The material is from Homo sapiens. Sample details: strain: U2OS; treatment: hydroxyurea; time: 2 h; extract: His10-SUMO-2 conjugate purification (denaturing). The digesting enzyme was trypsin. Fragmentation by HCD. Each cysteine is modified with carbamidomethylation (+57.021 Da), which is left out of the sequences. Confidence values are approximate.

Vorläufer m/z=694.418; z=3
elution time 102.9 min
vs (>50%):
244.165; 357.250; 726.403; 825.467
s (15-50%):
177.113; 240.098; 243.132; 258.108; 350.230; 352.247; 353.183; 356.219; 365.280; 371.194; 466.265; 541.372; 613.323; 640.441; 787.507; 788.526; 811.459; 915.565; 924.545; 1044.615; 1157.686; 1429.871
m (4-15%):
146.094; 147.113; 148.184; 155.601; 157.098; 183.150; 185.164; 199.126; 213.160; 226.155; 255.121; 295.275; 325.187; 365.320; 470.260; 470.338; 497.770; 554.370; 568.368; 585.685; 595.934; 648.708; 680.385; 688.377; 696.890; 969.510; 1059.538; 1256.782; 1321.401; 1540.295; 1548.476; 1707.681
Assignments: 147.113 -> y1 +K; 244.165 -> y2 +P; 357.250 -> y3 +L; 470.338 -> y4 +I; 541.372 -> y5 +A; 640.441 -> y6 +V; 787.507 -> y7 +F; 915.565 -> y8 +Q; 1044.615 -> y9 +E; 1157.686 -> y10 +L; 1256.782 -> y11 +V; 258.108 -> b2 +EQ; 371.194 -> b3 +I; 613.323 -> b5 +LE; 726.403 -> b6 +L; 825.467 -> b7 +V; 924.545 -> b8 +V; 226.155 -> y2-H2O; 240.098 -> b2-H2O; 353.183 -> b3-H2O; 466.265 -> b4-H2O; 185.164 -> internal LV-CO; 213.160 -> internal LV; 243.132 -> internal LE; 356.219 -> internal ILE; 470.260 -> internal VLEQ
Proposed sequence: EQILELVVLEQFVAILPK
Assignment confidence: 0.99
Modified residues: none
Formula: C99H165N21O27
Theoretical neutral mass: 2080.2184 Da
Explained intensity: 63%
Bonds covered: 15 of 17
Source protein: Zinc finger protein 24 (ZNF24, P17028)
Protein positions: 89-106